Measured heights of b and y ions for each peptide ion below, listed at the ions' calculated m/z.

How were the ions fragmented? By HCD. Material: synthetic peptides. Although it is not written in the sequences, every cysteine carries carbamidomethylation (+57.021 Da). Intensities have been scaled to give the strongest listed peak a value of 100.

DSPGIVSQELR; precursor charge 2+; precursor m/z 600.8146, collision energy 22
[175.119,1] [y(1)]
[203.066,1] [b(2)]
[288.203,1] [y(2)]
[300.119,1] [b(3)]
[357.140,3] [b(4)]
[417.246,1] [y(3)]
[470.225,8] [b(5)]
[499.785,100] [y(9)^2]
[543.301,2] [y(10)^2]
[545.304,2] [y(4)]
[569.293,4] [b(6)]
[632.336,11] [y(5)]
[656.325,1] [b(7)]
[731.405,22] [y(6)]
[844.489,2] [y(7)]
[901.510,3] [y(8)]
[913.426,1] [b(9)]
[998.563,3] [y(9)]
[1026.510,1] [b(10)]

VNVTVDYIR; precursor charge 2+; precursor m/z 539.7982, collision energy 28
[175.119,7] [y(1)]
[214.119,92] [b(2)]
[288.203,3] [y(2)]
[313.187,19] [b(3)]
[414.235,7] [b(4)]
[433.243,3] [y(7)^2]
[451.266,10] [y(3)]
[490.264,2] [y(8)^2]
[566.293,27] [y(4)]
[665.362,50] [y(5)]
[766.409,100] [y(6)]
[865.478,61] [y(7)]
[979.521,17] [y(8)]

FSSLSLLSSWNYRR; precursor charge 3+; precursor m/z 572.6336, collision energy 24
[175.119,8] [y(1)]
[235.108,14] [b(2)]
[322.140,1] [b(3)]
[484.738,6] [y(7)^2]
[541.281,12] [y(8)^2]
[597.823,14] [y(9)^2]
[641.339,49] [y(10)^2]
[697.881,17] [y(11)^2]
[741.397,100] [y(12)^2]
[784.913,49] [y(13)^2]

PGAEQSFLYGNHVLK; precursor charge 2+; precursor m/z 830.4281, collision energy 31
[147.113,5] [y(1)]
[155.081,7] [b(2)]
[226.119,13] [b(3)]
[260.197,8] [y(2)]
[355.161,19] [b(4)]
[359.265,4] [y(3)]
[483.220,10] [b(5)]
[496.324,4] [y(4)]
[570.252,4] [b(6)]
[610.367,2] [y(5)]
[651.299,22] [b(12)^2]
[667.389,13] [y(6)]
[700.833,8] [b(13)^2]
[717.320,3] [b(7)]
[753.391,1] [y(13)^2]
[757.375,4] [b(14)^2]
[781.902,3] [y(14)^2]
[830.452,100] [y(7)]
[943.536,12] [y(8)]
[993.468,3] [b(9)]
[1090.604,11] [y(9)]
[1164.532,6] [b(11)]
[1177.636,15] [y(10)]
[1301.591,3] [b(12)]
[1305.695,6] [y(11)]
[1434.738,1] [y(12)]
[1562.796,1] [y(14)]

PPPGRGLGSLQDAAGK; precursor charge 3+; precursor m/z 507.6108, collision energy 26
[147.113,4] [y(1)]
[195.113,7] [b(2)]
[204.134,8] [y(2)]
[275.171,3] [y(3)]
[346.208,9] [y(4)]
[461.235,2] [y(5)]
[530.799,2] [b(11)^2]
[588.312,13] [b(12)^2]
[589.294,3] [y(6)]
[615.333,3] [y(13)^2]
[623.831,4] [b(13)^2]
[659.349,4] [b(14)^2]
[663.860,100] [y(14)^2]
[687.860,3] [b(15)^2]
[712.386,82] [y(15)^2]

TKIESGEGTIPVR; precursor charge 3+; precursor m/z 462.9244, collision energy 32
[175.119,18] [y(1)]
[186.124,13] [y(3)^2]
[230.150,8] [b(2)]
[242.666,2] [y(4)^2]
[274.187,5] [y(2)]
[343.234,4] [b(3)]
[371.240,100] [y(3)]
[373.190,1] [b(7)^2]
[401.701,1] [b(8)^2]
[452.225,1] [b(9)^2]
[472.277,3] [b(4)]
[484.324,13] [y(4)]
[557.293,1] [b(11)^2]
[559.309,1] [b(5)]
[585.372,6] [y(5)]
[616.330,3] [b(6)]
[642.393,13] [y(6)]
[745.373,3] [b(7)]
[771.436,1] [y(7)]
[802.394,4] [b(8)]
[828.457,1] [y(8)]
[903.442,7] [b(9)]
[915.489,1] [y(9)]

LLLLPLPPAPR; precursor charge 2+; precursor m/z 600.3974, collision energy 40
[175.119,15] [y(1)]
[227.175,100] [b(2)]
[269.161,11] [y(5)^2]
[272.172,2] [y(2)]
[340.259,16] [b(3)]
[374.229,2] [y(7)^2]
[440.262,2] [y(4)]
[537.314,13] [y(5)]
[650.398,4] [y(6)]
[747.451,44] [y(7)]
[860.535,4] [y(8)]
[973.619,5] [y(9)]